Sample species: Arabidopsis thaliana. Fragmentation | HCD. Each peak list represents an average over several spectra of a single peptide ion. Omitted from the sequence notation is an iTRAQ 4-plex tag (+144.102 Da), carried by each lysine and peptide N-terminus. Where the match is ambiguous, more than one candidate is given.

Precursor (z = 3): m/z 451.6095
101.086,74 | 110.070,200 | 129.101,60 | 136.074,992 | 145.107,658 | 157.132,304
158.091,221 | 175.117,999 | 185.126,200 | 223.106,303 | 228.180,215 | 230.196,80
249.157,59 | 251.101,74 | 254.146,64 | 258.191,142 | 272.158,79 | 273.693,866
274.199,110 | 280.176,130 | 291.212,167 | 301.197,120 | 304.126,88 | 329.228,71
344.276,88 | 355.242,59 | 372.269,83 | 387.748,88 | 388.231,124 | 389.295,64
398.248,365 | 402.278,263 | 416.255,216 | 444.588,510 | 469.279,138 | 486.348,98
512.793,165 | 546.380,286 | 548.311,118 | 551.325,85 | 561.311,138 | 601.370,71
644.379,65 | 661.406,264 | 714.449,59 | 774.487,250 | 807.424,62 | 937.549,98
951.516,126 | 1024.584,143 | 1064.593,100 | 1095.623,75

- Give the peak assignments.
  175.12: y1+, 136.07: Imm-Y, 273.69: y3++, 145.11: whole tag, 398.25: b3-H2O+, 223.11: internal SY-CO, 546.38: y3+, 661.41: y4+, 774.49: y5+, 158.09: y1-NH3+, 416.26: b3+, 512.79: y7++, 1024.58: y7+, 258.19: b1+, 561.31: b4-H2O+, 469.28: y6++, 388.23: internal DK, 548.31: y8++, 274.20: y3++ iso1, 937.55: y6+, 387.75: y5++, 344.28: internal KV-CO, 372.27: internal KV, 230.20: a1+, 1095.62: y8+, 251.10: internal SY, 329.23: b2+, 644.38: y4-NH3+, 807.42: b6+

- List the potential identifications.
  LASYLDKVR
Certainty: secure, 99%
Next best: nothing close